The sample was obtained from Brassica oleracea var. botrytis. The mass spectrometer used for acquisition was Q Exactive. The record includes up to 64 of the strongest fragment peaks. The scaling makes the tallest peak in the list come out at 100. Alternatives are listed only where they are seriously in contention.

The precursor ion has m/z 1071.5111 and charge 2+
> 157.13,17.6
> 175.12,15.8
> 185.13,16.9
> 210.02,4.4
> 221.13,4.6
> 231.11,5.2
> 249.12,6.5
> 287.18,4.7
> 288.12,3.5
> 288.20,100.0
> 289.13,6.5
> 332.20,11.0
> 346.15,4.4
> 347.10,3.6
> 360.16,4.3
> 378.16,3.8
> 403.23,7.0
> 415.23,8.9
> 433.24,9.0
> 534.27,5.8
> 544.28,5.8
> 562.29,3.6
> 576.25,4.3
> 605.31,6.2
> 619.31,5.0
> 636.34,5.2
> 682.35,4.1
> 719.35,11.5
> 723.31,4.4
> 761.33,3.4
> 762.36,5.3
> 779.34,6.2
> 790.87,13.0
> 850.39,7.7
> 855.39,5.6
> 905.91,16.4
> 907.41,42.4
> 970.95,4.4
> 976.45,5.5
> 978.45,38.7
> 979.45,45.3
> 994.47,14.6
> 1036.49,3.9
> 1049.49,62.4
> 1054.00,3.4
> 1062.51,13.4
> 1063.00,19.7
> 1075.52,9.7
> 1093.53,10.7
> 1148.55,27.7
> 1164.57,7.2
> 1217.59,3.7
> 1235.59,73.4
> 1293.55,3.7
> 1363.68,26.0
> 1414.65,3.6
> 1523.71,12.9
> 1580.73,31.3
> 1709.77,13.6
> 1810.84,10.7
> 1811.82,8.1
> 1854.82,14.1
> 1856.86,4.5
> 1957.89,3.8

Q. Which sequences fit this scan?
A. AIFTEGC[+57.0215]KSVAAGMNAMDLR (confidence 99%)

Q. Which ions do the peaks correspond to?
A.
a2: 157.13
y1: 175.12
b2: 185.13
internal FT-CO: 221.13
internal FT-H2O: 231.11
internal FT: 249.12
internal TEG: 288.12
y2: 288.20
internal C[+57.0215]K: 289.13
b3: 332.20
internal GC[+57.0215]K: 346.15
internal EGC[+57.0215]: 347.10
internal MDL: 360.16
internal FTE: 378.16
y3: 403.23
b4-H2O: 415.23
b4: 433.24
y4: 534.27
b5-H2O: 544.28
b5: 562.29
y5: 605.31
b6: 619.31
y13^2: 682.35
y6: 719.35
b7-H2O: 761.33
y14^2: 762.36
b7: 779.34
y15^2: 790.87
y7: 850.39
y16^2: 855.39
y17^2: 905.91
b9-H2O: 976.45
y9: 978.45
y18^2: 979.45
b9: 994.47
y10: 1049.49
precursor-H2O^2: 1062.51
precursor-NH3^2: 1063.00
b10-H2O: 1075.52
b10: 1093.53
y11: 1148.55
b11: 1164.57
b12-H2O: 1217.59
y13: 1363.68
y14: 1523.71
y15: 1580.73
y16: 1709.77
y17: 1810.84
y17 M+1: 1811.82
b18: 1854.82
y18: 1957.89

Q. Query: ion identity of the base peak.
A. The m/z 288.20 peak is y2, meaning the last 2 residues (LR), charge 1+.

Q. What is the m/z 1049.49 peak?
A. The peak at m/z 1049.49 comes from y10, that is, the last 10 residues (AAGMNAMDLR), charge 1+.

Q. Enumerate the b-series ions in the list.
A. b2, b3, b4, b5, b6, b7, b9, b10, b11 and b18.